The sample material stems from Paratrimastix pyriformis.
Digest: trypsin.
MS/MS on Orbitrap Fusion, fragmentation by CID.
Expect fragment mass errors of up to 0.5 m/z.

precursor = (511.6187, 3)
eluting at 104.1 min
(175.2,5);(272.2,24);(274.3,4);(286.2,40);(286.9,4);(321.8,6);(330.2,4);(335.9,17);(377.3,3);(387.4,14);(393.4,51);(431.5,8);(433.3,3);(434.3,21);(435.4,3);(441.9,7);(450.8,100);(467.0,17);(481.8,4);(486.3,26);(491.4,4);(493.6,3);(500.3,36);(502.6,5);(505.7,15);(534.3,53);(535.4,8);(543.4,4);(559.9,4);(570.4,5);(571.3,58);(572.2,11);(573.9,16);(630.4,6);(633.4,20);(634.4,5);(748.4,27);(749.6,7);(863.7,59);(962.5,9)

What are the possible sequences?
[TMT6plex]-FGHVDDVFIVR
Probability correct: 99%

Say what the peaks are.
175.2	y1
274.3	y2
286.2	b3²⁺
335.9	b4²⁺
377.3	b1
387.4	y3
393.4	b5²⁺
434.3	b2
435.4	b2 iso1
441.9	b6-H2O²⁺
450.8	b6²⁺
481.8	y8²⁺
491.4	b7-H2O²⁺
500.3	b7²⁺
505.7	parent-H2O³⁺
534.3	y4
535.4	y4 iso1
543.4	a3
571.3	b3
572.2	b3 iso1
573.9	b8²⁺
630.4	b9²⁺
633.4	y5
634.4	y5 iso1
748.4	y6
749.6	y6 iso1
863.7	y7
962.5	y8

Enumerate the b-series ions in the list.
b1, b2, b3, b4, b5, b6, b7, b8 and b9.

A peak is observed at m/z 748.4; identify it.
That peak, m/z 748.4, is y6: the last 6 residues (DVFIVR), charge 1+.

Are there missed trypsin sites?
None were missed.

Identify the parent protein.
RRM domain-containing protein (PAPYR_6800, A0ABQ8UEJ0), residues 459 to 469.